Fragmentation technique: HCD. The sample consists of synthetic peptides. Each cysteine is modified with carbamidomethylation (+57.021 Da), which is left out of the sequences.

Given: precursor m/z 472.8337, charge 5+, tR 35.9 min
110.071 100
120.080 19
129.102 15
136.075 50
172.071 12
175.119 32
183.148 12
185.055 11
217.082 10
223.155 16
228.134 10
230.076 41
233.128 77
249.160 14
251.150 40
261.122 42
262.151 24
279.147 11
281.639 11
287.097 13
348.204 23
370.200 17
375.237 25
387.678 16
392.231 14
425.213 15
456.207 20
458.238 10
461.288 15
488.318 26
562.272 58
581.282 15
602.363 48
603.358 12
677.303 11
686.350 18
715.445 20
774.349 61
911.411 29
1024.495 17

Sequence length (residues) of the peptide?
Residue count: 20.

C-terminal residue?
Residue: arginine (R).

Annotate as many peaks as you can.
175.12 (y1 +R) | 262.15 (y2 +S) | 425.21 (y3 +Y) | 562.27 (y4 +H) | 281.64 (y4 2+) | 677.30 (y5 +D) | 774.35 (y6 +P) | 387.68 (y6 2+) | 911.41 (y7 +H) | 456.21 (y7 2+) | 1024.50 (y8 +L) | 581.28 (y9 2+ +H) | 686.35 (y11 2+ +PL) | 172.07 (b2 +NG) | 287.10 (b3 +D) | 217.08 (ES internal) | 223.16 (LH-CO internal) | 233.13 (PY-CO internal) | 251.15 (LH internal) | 261.12 (PY internal) | 348.20 (PLH internal) | 461.29 (LPLH internal) | 110.07 (immonium H) | 136.08 (immonium Y)

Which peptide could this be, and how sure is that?
NGDESLPYLPLHLHPDHYSR
Posterior probability: 99%

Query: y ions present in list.
y1, y2, y3, y4, y5, y6, y7, y8, y9 and y11.

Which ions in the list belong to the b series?
b2 and b3.